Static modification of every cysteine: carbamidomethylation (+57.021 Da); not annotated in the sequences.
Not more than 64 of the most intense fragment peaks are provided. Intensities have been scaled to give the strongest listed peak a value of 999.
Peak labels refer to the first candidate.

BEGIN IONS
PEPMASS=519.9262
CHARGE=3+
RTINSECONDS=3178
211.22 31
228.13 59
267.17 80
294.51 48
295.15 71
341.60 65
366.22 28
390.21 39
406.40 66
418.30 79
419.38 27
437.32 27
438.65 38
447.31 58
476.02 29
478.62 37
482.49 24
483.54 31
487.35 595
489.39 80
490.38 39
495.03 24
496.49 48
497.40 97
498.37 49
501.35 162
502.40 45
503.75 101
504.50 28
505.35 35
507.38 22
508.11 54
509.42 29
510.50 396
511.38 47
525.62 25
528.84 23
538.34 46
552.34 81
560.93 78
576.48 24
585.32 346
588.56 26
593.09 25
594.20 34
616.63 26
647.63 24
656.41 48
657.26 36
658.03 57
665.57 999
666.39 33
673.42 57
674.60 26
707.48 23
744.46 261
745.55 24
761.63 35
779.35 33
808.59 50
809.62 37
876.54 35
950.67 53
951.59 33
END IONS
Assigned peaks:
y3 +YVR 437.32
y4 +D 552.34
y5 +I 665.57
y7 +PN 876.54
y8^2 +P 487.35
b5 585.32
b9^2 503.75
y5 M+1 666.39
Proposed peptides: {"SRDPEPPNIDYVR": 0.99}
PTMs: none; Elemental formula: C67H104N20O23; Bond coverage: 5 of 12; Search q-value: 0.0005; Source protein: Uncharacterized oxidoreductase YrbE (yrbE, O05389); Position in protein: 154-166; Observed mass: 1556.757 Da; Cleavage: one end was not made by the enzyme

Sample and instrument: Sampled organism(s): Bacillus subtilis subsp. subtilis str. 168. The digestion used trypsin. The method of fragmentation was CID. Fragment tolerance: 0.5 m/z.